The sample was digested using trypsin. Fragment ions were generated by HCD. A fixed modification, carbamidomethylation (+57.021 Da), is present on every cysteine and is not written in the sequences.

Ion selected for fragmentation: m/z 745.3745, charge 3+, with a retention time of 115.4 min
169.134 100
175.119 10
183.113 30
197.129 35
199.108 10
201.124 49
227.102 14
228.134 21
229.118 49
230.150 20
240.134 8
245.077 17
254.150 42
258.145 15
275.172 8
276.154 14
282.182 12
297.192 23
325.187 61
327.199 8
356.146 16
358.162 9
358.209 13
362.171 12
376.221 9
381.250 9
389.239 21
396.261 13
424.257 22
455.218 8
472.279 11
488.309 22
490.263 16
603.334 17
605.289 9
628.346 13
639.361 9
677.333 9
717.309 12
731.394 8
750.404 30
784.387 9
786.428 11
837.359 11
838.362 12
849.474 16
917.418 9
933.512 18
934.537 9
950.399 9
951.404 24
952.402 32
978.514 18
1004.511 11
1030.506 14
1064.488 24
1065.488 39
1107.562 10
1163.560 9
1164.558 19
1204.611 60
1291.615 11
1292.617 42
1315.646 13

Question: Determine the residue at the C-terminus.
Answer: K, lysine.

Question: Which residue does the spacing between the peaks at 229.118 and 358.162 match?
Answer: For a gap of 129.044, the match is glutamate (E), with residue mass 129.043.

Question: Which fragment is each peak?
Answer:
* 276.15 = y(2) +EK
* 389.24 = y(3) +L
* 488.31 = y(4) +V
* 603.33 = y(5) +D
* 750.40 = y(6) +F
* 849.47 = y(7) +V
* 978.51 = y(8) +E
* 1107.56 = y(9) +E
* 1204.61 = y(10) +P
* 229.12 = b(2) +LD
* 358.16 = b(3) +E
* 1030.51 = b(9)
* 258.15 = y(2)-H2O
* 1315.65 = y(11)-NH3
* 201.12 = a(2)
* 356.15 = PEE internal
* 358.21 = TKQ internal
* 362.17 = VFD internal
* 717.31 = PEEVFD internal

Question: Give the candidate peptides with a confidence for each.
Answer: {"LDEDSLTKQPEEVFDVLEK": "confident, 99%"}

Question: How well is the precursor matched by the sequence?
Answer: m/z (calc) = 745.3740; error = +0.7 ppm.

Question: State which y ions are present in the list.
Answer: y2, y3, y4, y5, y6, y7, y8, y9 and y10.

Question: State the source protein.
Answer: Serine/threonine-protein kinase 4 (Stk4, Q9JI11), residues 17 to 35.

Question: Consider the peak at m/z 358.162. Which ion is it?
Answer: m/z 358.162 represents b(3), namely the first 3 residues (LDE), charge 1+.